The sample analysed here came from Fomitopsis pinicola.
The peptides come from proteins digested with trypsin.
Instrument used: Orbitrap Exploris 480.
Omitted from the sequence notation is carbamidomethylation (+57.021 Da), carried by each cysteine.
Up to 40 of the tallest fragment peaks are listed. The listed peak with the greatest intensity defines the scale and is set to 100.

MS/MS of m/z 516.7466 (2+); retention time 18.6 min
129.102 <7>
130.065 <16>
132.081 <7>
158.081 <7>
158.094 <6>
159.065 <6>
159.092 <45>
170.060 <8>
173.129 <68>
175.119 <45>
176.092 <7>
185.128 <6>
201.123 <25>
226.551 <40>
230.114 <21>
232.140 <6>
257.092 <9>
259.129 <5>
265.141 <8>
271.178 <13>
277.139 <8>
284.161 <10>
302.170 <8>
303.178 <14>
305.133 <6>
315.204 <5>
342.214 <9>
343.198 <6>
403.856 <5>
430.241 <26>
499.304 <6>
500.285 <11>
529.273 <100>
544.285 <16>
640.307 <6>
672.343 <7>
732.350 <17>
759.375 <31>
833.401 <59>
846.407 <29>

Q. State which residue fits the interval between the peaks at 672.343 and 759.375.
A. Gap 87.032: serine (S), residue mass 87.032.

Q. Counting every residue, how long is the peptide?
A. 9 amino acid residues.

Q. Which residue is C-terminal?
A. Arginine (R).

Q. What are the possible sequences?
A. WSSQNPTGR - 99%

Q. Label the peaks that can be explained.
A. y1 at 175.119 | y2 at 232.140 | y4 at 430.241 | y5 at 544.285 | y6 at 672.343 | y7 at 759.375 | y8 at 846.407 | y1-NH3 at 158.094 | imm W at 159.092

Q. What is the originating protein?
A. NAD-binding protein (FOMPIDRAFT_49935, S8DLU8, Fomitopsis schrenkii), residues 291 to 299.

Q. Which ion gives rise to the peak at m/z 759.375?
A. The ion observed at m/z 759.375 is y7. It represents the last 7 residues (SQNPTGR), charge 1+.